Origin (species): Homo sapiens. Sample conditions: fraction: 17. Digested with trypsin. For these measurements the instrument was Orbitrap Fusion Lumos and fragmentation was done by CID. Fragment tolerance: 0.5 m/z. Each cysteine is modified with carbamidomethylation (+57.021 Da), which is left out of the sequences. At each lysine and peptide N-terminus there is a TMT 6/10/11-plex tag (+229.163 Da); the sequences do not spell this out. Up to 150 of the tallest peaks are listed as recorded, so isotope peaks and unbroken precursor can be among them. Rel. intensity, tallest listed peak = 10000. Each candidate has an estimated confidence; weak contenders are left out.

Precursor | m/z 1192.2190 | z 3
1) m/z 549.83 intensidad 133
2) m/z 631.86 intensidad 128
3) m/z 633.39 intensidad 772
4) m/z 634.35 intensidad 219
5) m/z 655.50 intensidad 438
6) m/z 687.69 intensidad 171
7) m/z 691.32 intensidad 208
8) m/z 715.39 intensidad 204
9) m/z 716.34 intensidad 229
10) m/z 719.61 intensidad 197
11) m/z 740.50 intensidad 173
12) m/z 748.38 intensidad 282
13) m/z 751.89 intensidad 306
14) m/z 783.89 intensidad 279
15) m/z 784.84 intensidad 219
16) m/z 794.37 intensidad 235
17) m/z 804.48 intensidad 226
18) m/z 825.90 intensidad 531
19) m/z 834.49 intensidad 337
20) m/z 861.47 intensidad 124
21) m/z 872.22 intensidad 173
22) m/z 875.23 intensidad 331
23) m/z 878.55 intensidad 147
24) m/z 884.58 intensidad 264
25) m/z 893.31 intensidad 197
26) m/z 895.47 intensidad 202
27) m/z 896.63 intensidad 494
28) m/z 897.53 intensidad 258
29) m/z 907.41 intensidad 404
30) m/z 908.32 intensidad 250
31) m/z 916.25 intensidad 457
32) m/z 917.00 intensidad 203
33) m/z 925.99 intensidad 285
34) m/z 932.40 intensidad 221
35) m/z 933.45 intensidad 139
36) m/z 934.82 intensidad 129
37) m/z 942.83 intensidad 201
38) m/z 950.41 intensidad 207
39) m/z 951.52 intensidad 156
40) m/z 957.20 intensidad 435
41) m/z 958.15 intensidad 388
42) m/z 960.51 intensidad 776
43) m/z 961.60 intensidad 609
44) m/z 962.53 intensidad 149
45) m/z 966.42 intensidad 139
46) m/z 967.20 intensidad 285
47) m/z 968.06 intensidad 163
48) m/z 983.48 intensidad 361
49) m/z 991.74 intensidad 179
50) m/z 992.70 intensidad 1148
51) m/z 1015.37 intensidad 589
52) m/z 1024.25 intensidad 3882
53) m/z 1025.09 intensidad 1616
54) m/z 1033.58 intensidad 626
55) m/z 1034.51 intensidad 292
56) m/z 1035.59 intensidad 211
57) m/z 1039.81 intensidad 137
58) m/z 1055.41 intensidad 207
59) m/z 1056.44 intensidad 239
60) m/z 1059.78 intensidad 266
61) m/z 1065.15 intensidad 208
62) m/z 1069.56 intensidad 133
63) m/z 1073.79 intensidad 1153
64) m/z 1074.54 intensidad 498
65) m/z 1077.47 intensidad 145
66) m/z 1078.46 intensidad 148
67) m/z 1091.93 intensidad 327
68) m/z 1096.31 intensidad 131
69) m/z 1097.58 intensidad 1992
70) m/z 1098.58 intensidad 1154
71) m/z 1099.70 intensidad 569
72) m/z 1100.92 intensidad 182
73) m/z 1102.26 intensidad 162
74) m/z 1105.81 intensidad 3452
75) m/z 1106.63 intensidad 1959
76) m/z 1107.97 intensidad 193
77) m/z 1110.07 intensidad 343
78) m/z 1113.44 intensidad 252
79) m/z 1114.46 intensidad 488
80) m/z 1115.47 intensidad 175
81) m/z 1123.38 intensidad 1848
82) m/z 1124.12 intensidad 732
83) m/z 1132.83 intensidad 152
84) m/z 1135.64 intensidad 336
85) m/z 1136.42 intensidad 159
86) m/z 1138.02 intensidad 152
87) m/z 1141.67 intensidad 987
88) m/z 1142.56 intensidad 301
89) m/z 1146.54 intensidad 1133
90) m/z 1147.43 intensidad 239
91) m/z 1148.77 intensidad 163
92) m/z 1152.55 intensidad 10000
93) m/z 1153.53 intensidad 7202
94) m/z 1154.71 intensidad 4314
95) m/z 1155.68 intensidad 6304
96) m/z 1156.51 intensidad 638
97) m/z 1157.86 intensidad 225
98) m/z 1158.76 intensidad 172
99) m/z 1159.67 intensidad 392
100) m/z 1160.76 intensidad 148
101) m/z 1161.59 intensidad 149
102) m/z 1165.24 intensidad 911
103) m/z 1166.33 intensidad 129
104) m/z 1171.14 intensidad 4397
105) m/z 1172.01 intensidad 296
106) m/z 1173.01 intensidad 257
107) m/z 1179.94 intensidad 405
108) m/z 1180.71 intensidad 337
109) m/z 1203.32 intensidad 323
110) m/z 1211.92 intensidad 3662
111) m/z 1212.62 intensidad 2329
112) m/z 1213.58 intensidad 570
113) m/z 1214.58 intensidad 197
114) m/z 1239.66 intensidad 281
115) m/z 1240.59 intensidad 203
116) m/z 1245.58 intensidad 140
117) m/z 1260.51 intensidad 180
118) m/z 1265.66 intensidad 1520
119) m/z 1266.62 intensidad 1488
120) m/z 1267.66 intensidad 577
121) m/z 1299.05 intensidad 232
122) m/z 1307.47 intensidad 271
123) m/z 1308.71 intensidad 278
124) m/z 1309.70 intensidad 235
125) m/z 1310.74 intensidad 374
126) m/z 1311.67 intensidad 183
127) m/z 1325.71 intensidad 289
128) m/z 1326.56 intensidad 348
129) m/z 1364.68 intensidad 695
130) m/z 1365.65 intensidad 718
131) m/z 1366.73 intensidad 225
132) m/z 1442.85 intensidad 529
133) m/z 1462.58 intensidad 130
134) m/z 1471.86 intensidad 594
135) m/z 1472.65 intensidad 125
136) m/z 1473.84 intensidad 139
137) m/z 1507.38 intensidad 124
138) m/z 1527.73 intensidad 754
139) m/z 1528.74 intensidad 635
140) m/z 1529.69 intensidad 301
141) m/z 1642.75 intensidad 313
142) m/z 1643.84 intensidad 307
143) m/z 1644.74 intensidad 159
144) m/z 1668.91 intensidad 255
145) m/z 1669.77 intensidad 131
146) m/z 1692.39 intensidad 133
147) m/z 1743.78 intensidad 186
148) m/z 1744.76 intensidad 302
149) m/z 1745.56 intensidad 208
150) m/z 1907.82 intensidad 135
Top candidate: GM[Oxidation]QELGVHPDQETYTDYVIPCFDSVNSAR picked at isotope +1
Assignment confidence: 0.65
Alternative assignments: GM[Oxidation]QELGVHPDQ[Deamidated]ETYTDYVIPCFDSVNSAR, probability 0.15
The extra dalton could be deamidation or an isotope peak.
Measured neutral mass: 3573.635 Da (M+1 peak)
Fragment annotation (first sequence): 1152.55 is y10, 1153.53 is y10 isotope, 1024.25 is b16++, 1211.92 is b19++, 1105.81 is b17++, 1097.58 is b8, 1265.66 is y11, 1266.62 is y11 isotope, 1098.58 is b8 isotope, 960.51 is b7, 633.39 is y6, 1527.73 is y13, 1365.65 is y12 isotope, 1364.68 is y12, 1528.74 is y13 isotope, 961.60 is b7 isotope, 1642.75 is y14, 1643.84 is y14 isotope, 748.38 is y7, 804.48 is b5, 634.35 is y6 isotope, 691.32 is b4, 1055.41 is y9, 895.47 is y8, 1743.78 is y15